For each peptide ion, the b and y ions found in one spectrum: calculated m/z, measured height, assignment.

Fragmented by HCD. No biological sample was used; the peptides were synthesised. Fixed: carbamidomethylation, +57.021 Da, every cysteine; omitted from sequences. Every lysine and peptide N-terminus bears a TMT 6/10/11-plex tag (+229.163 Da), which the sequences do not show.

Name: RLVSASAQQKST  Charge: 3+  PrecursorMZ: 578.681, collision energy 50
> 120.07 290 = y1
> 193.64 909 = b1++
> 207.10 110 = y2
> 250.18 220 = b2++
> 299.72 170 = b3++
> 343.23 749 = b4++
> 378.75 470 = b5++
> 386.27 999 = b1
> 422.27 819 = b6++
> 457.78 210 = b7++
> 499.36 170 = b2
> 521.81 240 = b8++
> 564.36 500 = y3
> 585.84 40 = b9++
> 685.46 240 = b4
> 692.41 190 = y4
> 756.49 190 = b5
> 820.47 50 = y5
> 843.52 360 = b6
> 891.51 20 = y6
> 914.56 180 = b7
> 978.54 20 = y7
> 1042.62 110 = b8
> 1170.68 80 = b9

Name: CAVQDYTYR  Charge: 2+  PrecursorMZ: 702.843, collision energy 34
> 175.12 450 = y1
> 338.18 60 = y2
> 390.20 260 = b1
> 439.23 40 = y3
> 461.24 220 = b2
> 560.31 290 = b3
> 602.29 999 = y4
> 688.36 180 = b4
> 717.32 50 = y5
> 803.39 959 = b5
> 845.38 80 = y6
> 944.45 70 = y7
> 966.46 140 = b6
> 1015.48 140 = y8
> 1067.50 130 = b7
> 1230.57 50 = b8

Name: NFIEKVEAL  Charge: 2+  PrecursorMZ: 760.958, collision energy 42
> 132.10 30 = y1
> 203.14 20 = y2
> 344.21 999 = b1
> 491.28 899 = b2
> 545.84 529 = b5++
> 595.37 260 = b6++
> 604.37 509 = b3
> 659.89 500 = b7++
> 695.41 140 = b8++
> 733.41 579 = b4
> 788.51 190 = y5
> 917.55 210 = y6
> 1030.63 80 = y7
> 1177.70 60 = y8

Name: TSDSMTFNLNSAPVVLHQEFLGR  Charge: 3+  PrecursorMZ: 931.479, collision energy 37
> 175.12 120 = y1
> 232.14 110 = y2
> 331.22 80 = b1
> 345.22 70 = y3
> 375.20 30 = y6++
> 418.25 50 = b2
> 443.73 250 = y7++
> 492.29 240 = y4
> 500.27 60 = y8++
> 533.28 490 = b3
> 549.81 90 = y9++
> 599.34 30 = y10++
> 620.31 430 = b4
> 621.34 260 = y5
> 647.87 200 = y11++
> 749.39 390 = y6
> 751.35 719 = b5
> 852.40 929 = b6
> 886.45 569 = y7
> 1098.61 250 = y9
> 1113.51 639 = b8
> 1197.67 120 = y10
> 1226.59 120 = b9
> 1294.73 999 = y11
> 1340.64 60 = b10
> 1365.76 130 = y12
> 1427.67 50 = b11
> 1452.80 130 = y13
> 1498.70 40 = b12
> 1566.84 100 = y14
> 1679.92 10 = y15
> 1793.97 10 = y16

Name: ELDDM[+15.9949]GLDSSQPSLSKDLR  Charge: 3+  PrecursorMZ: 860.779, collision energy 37
> 175.12 150 = y1
> 288.20 999 = y2
> 359.21 190 = b1
> 403.23 30 = y3
> 424.26 10 = y5++
> 472.30 80 = b2
> 480.81 10 = y6++
> 572.85 170 = y8++
> 587.32 210 = b3
> 636.88 30 = y9++
> 680.39 60 = y10++
> 702.35 290 = b4
> 723.91 220 = y11++
> 760.49 20 = y4
> 781.42 20 = y12++
> 837.96 10 = y13++
> 847.52 40 = y5
> 849.39 30 = b5
> 866.48 30 = y14++
> 906.41 80 = b6
> 960.60 20 = y6
> 1019.49 20 = b7
> 1047.64 30 = y7
> 1134.52 30 = b8
> 1144.69 200 = y8
> 1147.07 20 = b17++
> 1203.61 10 = b18++
> 1272.75 10 = y9
> 1446.81 10 = y11

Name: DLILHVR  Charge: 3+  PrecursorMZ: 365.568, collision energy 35
> 175.12 290 = y1
> 206.13 310 = y3++
> 262.67 60 = y4++
> 274.19 280 = y2
> 345.20 689 = b1
> 411.25 619 = y3
> 458.28 999 = b2
> 524.33 350 = y4
> 571.37 380 = b3
> 637.41 20 = y5
> 684.45 50 = b4

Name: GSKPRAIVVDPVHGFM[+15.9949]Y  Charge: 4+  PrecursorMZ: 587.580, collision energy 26
> 182.08 90 = y1
> 328.88 30 = b5+++
> 329.12 180 = y2
> 352.56 20 = b6+++
> 423.28 30 = b8+++
> 456.30 50 = b9+++
> 476.18 30 = y3
> 494.64 999 = b10+++
> 527.00 140 = b11+++
> 533.21 50 = y4
> 560.02 180 = b12+++
> 605.71 190 = b13+++
> 624.71 210 = b14+++
> 634.42 10 = b8++
> 670.27 70 = y5
> 673.73 110 = b15+++
> 722.75 110 = b16+++
> 741.46 190 = b10++
> 789.99 30 = b11++
> 839.52 160 = b12++
> 866.39 100 = y7
> 981.41 10 = y8

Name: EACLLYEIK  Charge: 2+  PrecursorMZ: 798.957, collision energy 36
> 359.21 639 = b1
> 376.28 999 = y1
> 430.25 370 = b2
> 489.36 679 = y2
> 590.28 729 = b3
> 618.40 490 = y3
> 703.36 829 = b4
> 781.47 789 = y4
> 816.45 989 = b5
> 894.55 470 = y5
> 979.51 490 = b6
> 1007.63 220 = y6
> 1108.55 879 = b7
> 1167.66 230 = y7
> 1221.64 330 = b8
> 1238.70 360 = y8

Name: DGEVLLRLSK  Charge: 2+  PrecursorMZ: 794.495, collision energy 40
> 345.20 410 = b1
> 376.28 579 = y1
> 402.22 100 = b2
> 463.31 340 = y2
> 479.83 80 = y6++
> 506.80 160 = b7++
> 529.37 210 = y7++
> 531.26 849 = b3
> 576.39 360 = y3
> 606.86 90 = b9++
> 622.40 999 = y9++
> 630.33 619 = b4
> 743.41 619 = b5
> 845.58 90 = y5
> 856.50 250 = b6
> 958.66 120 = y6
> 1012.60 100 = b7
> 1057.73 110 = y7
> 1243.79 370 = y9

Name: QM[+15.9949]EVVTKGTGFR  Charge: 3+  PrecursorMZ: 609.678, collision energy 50
> 120.08 529 = imm F
> 175.12 999 = y1
> 322.19 90 = y2
> 358.23 899 = b1
> 379.21 190 = y3
> 447.77 270 = y6++
> 480.26 70 = y4
> 505.26 90 = b2
> 537.28 240 = y5
> 547.83 80 = y8++
> 597.36 40 = y9++
> 634.31 90 = b3
> 661.89 50 = y10++
> 724.91 40 = b9++
> 894.54 60 = y6
> 995.58 140 = y7
> 1094.65 80 = y8
> 1193.72 40 = y9
> 1322.76 40 = y10

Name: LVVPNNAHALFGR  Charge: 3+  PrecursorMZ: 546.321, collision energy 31
> 175.12 70 = y1
> 232.14 70 = y2
> 343.25 110 = b1
> 350.70 879 = y6++
> 379.21 180 = y3
> 386.22 150 = y7++
> 442.32 340 = b2
> 443.24 110 = y8++
> 492.29 390 = y4
> 500.26 20 = y9++
> 537.82 320 = b8++
> 541.39 999 = b3
> 548.79 280 = y10++
> 563.33 779 = y5
> 573.34 230 = b9++
> 598.32 30 = y11++
> 629.88 60 = b10++
> 647.85 10 = y12++
> 700.39 420 = y6
> 703.41 10 = b11++
> 731.92 20 = b12++
> 752.49 160 = b5
> 771.43 80 = y7
> 866.53 80 = b6
> 885.47 40 = y8
> 937.57 180 = b7
> 999.51 20 = y9
> 1096.56 40 = y10